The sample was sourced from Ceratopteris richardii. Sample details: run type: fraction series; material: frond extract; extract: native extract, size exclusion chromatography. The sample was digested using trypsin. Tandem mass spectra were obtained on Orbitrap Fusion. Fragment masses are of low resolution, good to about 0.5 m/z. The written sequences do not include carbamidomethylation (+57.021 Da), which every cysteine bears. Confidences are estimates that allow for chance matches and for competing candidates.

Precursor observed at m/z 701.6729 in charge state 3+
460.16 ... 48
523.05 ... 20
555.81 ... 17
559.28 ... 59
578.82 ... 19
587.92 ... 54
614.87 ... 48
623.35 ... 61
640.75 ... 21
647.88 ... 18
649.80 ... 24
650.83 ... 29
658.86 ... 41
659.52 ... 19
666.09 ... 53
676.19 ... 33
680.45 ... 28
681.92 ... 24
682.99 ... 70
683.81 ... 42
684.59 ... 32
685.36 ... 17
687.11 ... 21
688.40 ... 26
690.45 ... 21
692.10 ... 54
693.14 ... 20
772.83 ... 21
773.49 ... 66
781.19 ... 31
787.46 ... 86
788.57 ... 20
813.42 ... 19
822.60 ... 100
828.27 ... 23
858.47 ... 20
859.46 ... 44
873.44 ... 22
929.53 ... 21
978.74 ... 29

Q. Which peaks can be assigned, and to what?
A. 460.16 (y4), 559.28 (y5), 578.82 (b10-18^2), 587.92 (b10^2), 623.35 (b11^2), 649.80 (b12-18^2), 658.86 (b12^2), 688.40 (y6), 772.83 (b14^2), 787.46 (y7), 788.57 (y7 isotope), 813.42 (b15-18^2), 822.60 (b15^2), 858.47 (y8), 873.44 (y16^2), 929.53 (y9)

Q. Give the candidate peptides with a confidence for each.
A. SNRPLDEQSM(ox)AAVEVPSEK (99%)

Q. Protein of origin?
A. Uncharacterized protein (KP509_34G055000, A0A8T2QK62), residues 2261 to 2279.

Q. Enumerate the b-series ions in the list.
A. b10, b11, b12, b14 and b15.

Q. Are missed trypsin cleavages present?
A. No.

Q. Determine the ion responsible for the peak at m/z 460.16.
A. At m/z 460.16: y4, corresponding to the last 4 residues (PSEK), charge 1+.